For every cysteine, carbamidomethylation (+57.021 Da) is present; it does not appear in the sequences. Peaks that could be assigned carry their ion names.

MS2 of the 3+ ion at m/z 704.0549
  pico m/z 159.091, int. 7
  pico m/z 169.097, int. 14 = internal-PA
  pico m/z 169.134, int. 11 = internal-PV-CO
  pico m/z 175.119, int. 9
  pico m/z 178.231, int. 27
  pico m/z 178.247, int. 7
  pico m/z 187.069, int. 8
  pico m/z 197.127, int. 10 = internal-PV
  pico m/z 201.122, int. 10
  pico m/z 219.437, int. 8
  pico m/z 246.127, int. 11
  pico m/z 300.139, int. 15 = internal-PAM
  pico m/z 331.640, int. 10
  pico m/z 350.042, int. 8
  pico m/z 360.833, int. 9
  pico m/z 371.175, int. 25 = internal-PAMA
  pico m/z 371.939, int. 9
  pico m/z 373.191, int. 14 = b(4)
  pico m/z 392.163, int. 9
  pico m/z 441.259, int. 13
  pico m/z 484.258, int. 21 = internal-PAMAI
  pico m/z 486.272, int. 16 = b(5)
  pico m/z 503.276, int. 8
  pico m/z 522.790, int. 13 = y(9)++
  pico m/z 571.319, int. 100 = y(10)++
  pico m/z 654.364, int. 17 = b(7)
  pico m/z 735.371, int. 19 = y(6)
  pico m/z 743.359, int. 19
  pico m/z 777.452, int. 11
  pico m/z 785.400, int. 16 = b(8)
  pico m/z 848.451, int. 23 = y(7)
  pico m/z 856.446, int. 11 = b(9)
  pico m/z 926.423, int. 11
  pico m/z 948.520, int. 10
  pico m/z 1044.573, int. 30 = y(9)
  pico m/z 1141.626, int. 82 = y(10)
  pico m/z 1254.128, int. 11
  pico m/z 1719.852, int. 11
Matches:
  IGMAIPAMAIPPVIMNTLEK (probable)
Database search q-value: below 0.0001
From protein: Sideroflexin-3 (Sfxn3, Q91V61)
Residues: 233-252
Protein's organism: Mus musculus
Residues whose order the peaks leave open: I1-A4, P6-A7, P12-V13, M15-K20

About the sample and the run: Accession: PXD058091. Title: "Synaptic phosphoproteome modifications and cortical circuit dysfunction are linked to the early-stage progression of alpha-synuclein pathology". Sample species: Mus musculus. Experimental condition: strain: C57; material: sensorimotor cortex homogenate; treatment: alpha-synuclein preformed fibrils; time: 3 months post-injection; extract: phosphopeptide enrichment (PolyMAC). Proteins were proteolysed with trypsin. Tandem mass spectra were obtained on Orbitrap Fusion Lumos by means of HCD fragmentation.